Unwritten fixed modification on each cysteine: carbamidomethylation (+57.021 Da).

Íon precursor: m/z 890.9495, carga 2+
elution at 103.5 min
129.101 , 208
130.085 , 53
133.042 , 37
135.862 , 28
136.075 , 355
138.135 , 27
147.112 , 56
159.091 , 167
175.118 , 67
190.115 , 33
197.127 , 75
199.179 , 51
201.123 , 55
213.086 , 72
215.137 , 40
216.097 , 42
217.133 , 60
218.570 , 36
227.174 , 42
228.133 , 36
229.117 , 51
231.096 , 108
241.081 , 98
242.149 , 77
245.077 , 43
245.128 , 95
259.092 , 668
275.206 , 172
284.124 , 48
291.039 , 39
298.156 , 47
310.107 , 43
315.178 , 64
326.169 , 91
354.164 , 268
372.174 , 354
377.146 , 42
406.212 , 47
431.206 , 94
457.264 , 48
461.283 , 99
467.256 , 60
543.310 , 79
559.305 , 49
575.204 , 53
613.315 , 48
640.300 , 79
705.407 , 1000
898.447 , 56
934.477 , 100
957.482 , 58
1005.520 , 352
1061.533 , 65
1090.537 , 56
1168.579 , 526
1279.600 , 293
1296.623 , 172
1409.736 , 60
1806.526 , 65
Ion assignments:
* 129.101 = y(1)-H2O
* 130.085 = y(1)-NH3
* 136.075 = imm(Y)
* 147.112 = y(1)
* 159.091 = imm(W)
* 199.179 = internal LL-CO
* 213.086 = internal DP
* 217.133 = internal PF-CO
* 227.174 = internal LL
* 231.096 = a(2)
* 241.081 = b(2)-H2O
* 242.149 = internal LQ
* 245.128 = internal PF
* 259.092 = b(2)
* 275.206 = y(2)
* 315.178 = internal WK
* 354.164 = b(3)-H2O
* 372.174 = b(3)
* 431.206 = internal PFW
* 461.283 = y(3)
* 467.256 = b(4)-H2O
* 559.305 = internal PFWK
* 613.315 = b(5)
* 640.300 = y(10)-NH3++
* 705.407 = y(5)
* 934.477 = y(7)
* 1005.520 = y(8)
* 1168.579 = y(9)
* 1279.600 = y(10)-NH3
* 1296.623 = y(10)
* 1409.736 = y(11)
ID: EELLQYANDPFWKK
Assignment confidence: near certain
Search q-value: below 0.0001
Neutral mass: 1779.884 Da
Stretches of unproven order: N8-D9, P10-F11

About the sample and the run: The sample is from Mytilus edulis. Peptides were generated by digestion with trypsin. Spectrometer: Q Exactive.